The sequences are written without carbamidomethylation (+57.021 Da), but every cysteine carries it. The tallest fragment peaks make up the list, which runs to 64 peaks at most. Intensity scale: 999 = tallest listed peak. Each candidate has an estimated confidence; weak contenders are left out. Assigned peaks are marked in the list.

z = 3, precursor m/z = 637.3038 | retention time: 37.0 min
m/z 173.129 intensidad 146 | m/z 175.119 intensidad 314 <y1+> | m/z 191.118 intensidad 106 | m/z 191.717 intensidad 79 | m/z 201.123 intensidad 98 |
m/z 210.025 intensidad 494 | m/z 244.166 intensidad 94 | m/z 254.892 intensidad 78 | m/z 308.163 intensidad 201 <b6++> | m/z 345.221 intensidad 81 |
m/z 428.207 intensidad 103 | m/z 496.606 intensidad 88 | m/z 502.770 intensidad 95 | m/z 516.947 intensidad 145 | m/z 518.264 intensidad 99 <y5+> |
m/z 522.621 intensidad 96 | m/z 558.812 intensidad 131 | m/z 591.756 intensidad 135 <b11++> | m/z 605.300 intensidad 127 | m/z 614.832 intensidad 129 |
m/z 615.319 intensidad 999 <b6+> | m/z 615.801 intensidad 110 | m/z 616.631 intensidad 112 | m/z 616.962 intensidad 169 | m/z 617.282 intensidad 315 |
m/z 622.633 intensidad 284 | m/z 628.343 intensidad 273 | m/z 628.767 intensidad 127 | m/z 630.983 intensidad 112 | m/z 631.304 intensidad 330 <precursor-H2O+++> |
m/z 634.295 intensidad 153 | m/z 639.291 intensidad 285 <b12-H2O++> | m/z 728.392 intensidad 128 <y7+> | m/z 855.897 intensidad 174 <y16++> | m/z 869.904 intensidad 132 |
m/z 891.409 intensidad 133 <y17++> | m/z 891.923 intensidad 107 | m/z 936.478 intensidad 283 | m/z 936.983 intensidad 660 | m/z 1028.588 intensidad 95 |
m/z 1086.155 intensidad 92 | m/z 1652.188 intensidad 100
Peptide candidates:
  KATEGQGSEQKIPGATNR, carrying a calcium ion in place of two protons (+37.947 Da) at an undetermined site (prob. 40%)

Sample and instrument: The study covers Homo sapiens and Mus musculus. Peptides were produced with trypsin as the protease. The experiment used Q Exactive as its mass spectrometer.